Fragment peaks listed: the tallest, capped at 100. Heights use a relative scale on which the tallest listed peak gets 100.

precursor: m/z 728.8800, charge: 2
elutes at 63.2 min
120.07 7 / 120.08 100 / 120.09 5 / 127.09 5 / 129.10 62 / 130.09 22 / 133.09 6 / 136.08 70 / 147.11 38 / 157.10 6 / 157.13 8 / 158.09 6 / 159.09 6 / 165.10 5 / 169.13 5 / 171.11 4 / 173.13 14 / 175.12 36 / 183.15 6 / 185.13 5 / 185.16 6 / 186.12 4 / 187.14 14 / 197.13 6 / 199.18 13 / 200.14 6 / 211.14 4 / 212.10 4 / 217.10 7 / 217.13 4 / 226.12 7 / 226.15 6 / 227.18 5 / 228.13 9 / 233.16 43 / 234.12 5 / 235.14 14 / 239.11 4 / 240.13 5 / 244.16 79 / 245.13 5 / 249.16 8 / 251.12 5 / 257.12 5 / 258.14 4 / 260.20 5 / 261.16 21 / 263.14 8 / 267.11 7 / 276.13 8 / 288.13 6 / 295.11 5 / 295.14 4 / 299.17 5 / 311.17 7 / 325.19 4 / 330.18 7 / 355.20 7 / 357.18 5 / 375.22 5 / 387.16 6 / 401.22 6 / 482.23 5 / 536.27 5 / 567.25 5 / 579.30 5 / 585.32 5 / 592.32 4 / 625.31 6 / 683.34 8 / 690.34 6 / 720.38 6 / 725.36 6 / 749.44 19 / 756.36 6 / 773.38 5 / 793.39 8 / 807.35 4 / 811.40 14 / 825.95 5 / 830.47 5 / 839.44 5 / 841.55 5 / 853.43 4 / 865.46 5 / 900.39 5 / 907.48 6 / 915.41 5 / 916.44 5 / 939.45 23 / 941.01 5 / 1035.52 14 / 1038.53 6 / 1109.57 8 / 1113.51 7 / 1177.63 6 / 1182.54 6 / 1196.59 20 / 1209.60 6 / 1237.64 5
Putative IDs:
- IFSAVQQFYQ[Deamidated]PK 0.90
Modified residues: deamidation on Q10
Molecular formula: C70H101N15O19
Calculated mass: 1455.7398 Da
Precursor error: +3.9 ppm
Intensity explained: 55%
From protein: Fanconi anemia group I protein (FANCI, Q9NVI1)
Organism: Homo sapiens
Order taken from the database: I1-F2, Y9-Q10
Annotation:
y1	147.11
y2	244.16
y4	536.27
y5	683.34
y6	811.40
y7	939.45
y8	1038.53
y9	1109.57
y10	1196.59
b2	261.16
y1-H2O	129.10
y1-NH3	130.09
y2-H2O	226.15
y3-H2O	355.20
b3-H2O	330.18
b4-H2O	401.22
a2	233.16
internal AV	171.11
internal VQ-CO	200.14
internal VQ	228.13
internal SAV-H2O	240.13
internal QQ	257.12
internal SAV	258.14
internal QF	276.13
internal AVQ	299.17
immonium F	120.08
immonium Y	136.08

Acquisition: This sample is of Homo sapiens origin. Conditions of this sample: run type: fraction series; strain: HEK293; material: cells; dose: 1 mg peptide; fraction: 06. Peptides were generated by digestion with trypsin. Fragmentation type: HCD.